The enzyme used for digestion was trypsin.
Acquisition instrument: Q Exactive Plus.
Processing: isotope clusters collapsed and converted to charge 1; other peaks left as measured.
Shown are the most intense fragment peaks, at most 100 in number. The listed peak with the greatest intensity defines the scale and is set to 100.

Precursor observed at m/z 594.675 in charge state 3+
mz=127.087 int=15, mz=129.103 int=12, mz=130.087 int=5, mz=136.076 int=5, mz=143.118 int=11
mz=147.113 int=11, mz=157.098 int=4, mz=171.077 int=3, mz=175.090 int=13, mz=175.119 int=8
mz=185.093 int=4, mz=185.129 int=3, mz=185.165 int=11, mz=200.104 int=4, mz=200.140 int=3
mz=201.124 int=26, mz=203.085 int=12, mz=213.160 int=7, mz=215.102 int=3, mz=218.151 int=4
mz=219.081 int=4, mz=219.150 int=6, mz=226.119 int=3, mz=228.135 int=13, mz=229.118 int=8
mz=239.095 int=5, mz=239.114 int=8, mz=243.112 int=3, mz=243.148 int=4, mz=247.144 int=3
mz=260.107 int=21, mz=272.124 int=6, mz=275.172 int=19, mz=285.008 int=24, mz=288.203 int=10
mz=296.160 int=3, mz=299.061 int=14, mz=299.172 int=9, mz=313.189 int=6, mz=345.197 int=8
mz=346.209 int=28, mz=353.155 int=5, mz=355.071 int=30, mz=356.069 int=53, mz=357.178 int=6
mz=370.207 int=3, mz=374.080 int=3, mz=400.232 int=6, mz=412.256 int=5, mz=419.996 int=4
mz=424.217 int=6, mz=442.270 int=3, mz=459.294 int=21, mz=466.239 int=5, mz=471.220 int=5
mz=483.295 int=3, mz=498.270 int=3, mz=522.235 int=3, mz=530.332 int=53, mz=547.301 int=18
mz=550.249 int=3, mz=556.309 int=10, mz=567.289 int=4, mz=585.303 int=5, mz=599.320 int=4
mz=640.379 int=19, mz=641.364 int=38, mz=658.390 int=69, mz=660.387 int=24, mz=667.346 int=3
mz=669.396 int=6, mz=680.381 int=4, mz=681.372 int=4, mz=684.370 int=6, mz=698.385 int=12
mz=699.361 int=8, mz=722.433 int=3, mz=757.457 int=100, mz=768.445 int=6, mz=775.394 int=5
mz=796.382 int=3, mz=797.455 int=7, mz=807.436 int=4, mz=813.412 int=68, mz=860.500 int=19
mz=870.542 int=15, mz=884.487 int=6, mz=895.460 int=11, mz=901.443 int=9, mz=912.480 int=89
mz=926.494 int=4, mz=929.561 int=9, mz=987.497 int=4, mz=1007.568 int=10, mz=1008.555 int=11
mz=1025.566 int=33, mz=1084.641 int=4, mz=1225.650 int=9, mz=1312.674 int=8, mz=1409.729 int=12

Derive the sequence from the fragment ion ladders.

The precursor at m/z 594.675, charge 3+, has a neutral mass of 1781.003 Da.

Here is the y series, read from the C-terminus and starting from water plus a proton (19.018):
y1 147.113: +128.095 = K
y2 218.151: +71.038 = A
y3 275.172: +57.021 = G
y4 346.209: +71.037 = A
y5 459.294: +113.085 = L/I
y6 530.332: +71.038 = A
y7 658.390: +128.058 = Q
y8 757.457: +99.067 = V
y9 870.542: +113.085 = L/I
y11 1084.641: +214.099 = a gap, perhaps D + V
How far from the last y ion to MH+? 697.37 = a gap, not read here

Stepping through the b ions from the N-terminus, beginning from a proton (1.007):
b2 229.118: +228.111 = a gap, perhaps D + L/I, or E + V, or M + P
b3 357.178: +128.060 = Q
b4 471.220: +114.042 = N
b5 599.320: +128.100 = K
b6 698.385: +99.065 = V
b7 813.412: +115.027 = D
b8 912.480: +99.068 = V
b9 1025.566: +113.086 = L/I

Combined: <228.111>QNKVDVLVQALAGAK. These steps give only the mass of each gap. L stands for leucine or isoleucine, which have the same mass.

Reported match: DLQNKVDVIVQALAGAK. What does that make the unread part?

Gap 228.111 -> DL (228.111)
The whole peptide comes to 1781.005 Da, against 1781.003 measured.

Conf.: 99%
Peak identities: y1 (147.113); y2 (218.151); y3 (275.172); y4 (346.209); y5 (459.294); y6 (530.332); y7 (658.390); y8 (757.457); y9 (870.542); y11 (1084.641); b2 (229.118); b3 (357.178); b4 (471.220); b5 (599.320); b6 (698.385); b7 (813.412); b8 (912.480); b9 (1025.566); y1-H2O (129.103); y1-NH3 (130.087); y2-H2O (200.140); y5-NH3 (442.270); y7-NH3 (641.364); y15-H2O^2+ (768.445); b6-H2O (680.381); b7-NH3 (796.382); b8-NH3 (895.460); a2 (201.124); a8 (884.487); internal AL (185.129); internal VI-CO (185.165); internal QA (200.104); internal VI (213.160); internal VD (215.102); internal VQ (228.135); internal QN (243.112); internal NK (243.148); internal VQA (299.172); internal QAL (313.189); internal IVQA (412.256)